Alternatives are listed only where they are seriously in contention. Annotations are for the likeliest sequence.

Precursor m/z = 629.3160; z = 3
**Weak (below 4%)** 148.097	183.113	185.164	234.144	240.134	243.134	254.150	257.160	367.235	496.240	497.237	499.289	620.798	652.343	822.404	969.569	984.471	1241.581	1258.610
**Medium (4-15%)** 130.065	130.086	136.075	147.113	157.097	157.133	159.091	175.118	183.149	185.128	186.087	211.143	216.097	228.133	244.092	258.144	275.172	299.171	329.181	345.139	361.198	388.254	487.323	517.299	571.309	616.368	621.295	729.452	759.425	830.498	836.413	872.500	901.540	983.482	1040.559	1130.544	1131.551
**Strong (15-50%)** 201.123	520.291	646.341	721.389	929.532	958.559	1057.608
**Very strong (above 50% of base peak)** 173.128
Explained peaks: 147.11 [y(1)+]; 234.14 [y(2)+]; 496.24 [y(4)+]; 721.39 [y(6)+]; 361.20 [y(6)++]; 836.41 [y(7)+]; 983.48 [y(8)+]; 1130.54 [y(9)+]; 1258.61 [y(10)+]; 185.13 [b(2)+]; 130.09 [y(1)-NH3+]; 1241.58 [y(10)-NH3+]; 620.80 [y(10)-H2O++]; 621.30 [y(10)-NH3++]; 157.13 [a(2)+]; 1131.55 [y(9)+ M+1]
Suggested sequence: LATNEVQFFDPKDFSK
Estimated probability: 99%
Mods: none
Elemental formula: C87H128N20O27
Theoretical neutral mass: 1884.9258 Da
Precursor mass error: +0.2 ppm
Matched intensity: 19%
Cleavages seen: 9 of 15
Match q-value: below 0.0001
Residues whose order the peaks leave open: L1-A2, T3-V6, P11-K12, D13-F14
Likely interfering peptide: TVQGLIEELQK [z=2] - 201.12 [b(2)+]; 275.17 [y(2)+]; 329.18 [b(3)+]; 388.25 [y(3)+]; 499.29 [b(5)+]; 517.30 [y(4)+]; 646.34 [y(5)+]; 759.43 [y(6)+]; 929.53 [y(8)+]

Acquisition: This one is from Arabidopsis thaliana. The study asks which proteins are near the Arabidopsis FRIENDLY (FMT) protein during translation, using TurboID proximity labelling. Seedlings expressing Turbo-FMT or the Turbo-YFP control were labelled with biotin, with or without prior cycloheximide to block translation. Biotinylated proteins were purified and identified by LC-MS/MS. Conditions of this sample: material: seedlings; time: 8 days growth, 6 h biotin labelling; medium: liquid medium; extract: streptavidin-purified biotinylated proteins, on-bead trypsin digest. The enzyme used for digestion was trypsin. Recorded on Q Exactive Plus.